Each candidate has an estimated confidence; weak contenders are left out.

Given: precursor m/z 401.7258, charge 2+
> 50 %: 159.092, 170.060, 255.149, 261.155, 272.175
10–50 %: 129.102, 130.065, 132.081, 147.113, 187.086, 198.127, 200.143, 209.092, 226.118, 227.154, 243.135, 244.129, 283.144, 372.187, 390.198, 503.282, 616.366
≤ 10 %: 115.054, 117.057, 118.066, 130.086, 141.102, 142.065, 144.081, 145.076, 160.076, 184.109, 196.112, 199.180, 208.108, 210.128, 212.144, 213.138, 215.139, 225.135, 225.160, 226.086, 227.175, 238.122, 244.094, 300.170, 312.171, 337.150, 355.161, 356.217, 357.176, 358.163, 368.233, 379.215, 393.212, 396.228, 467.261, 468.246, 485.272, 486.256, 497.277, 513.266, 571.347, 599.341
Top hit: WILENK (prob. 99%)
Chemical formula: C38H59N9O10
Calculated monoisotopic mass: 801.4385 Da
Precursor mass error: -1.8 ppm
Cleavages seen: 5 of 5
Measured neutral mass: 801.437 Da
Fragment matches: [(147.113, "y1"), (261.155, "y2"), (390.198, "y3"), (503.282, "y4"), (616.366, "y5"), (300.170, "b2"), (129.102, "y1-H2O"), (130.086, "y1-NH3"), (244.129, "y2-NH3"), (372.187, "y3-H2O"), (485.272, "y4-H2O"), (486.256, "y4-NH3"), (599.341, "y5-NH3"), (272.175, "a2"), (393.212, "p-NH3 2+"), (199.180, "internal-IL-CO"), (215.139, "internal-LE-CO"), (227.175, "internal-IL"), (243.135, "internal-LE"), (244.094, "internal-EN"), (356.217, "internal-ILE"), (357.176, "internal-LEN"), (159.092, "imm(W)")]

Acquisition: The material is from Homo sapiens. Peptides were produced with trypsin as the protease. Precursor fragmentation: HCD.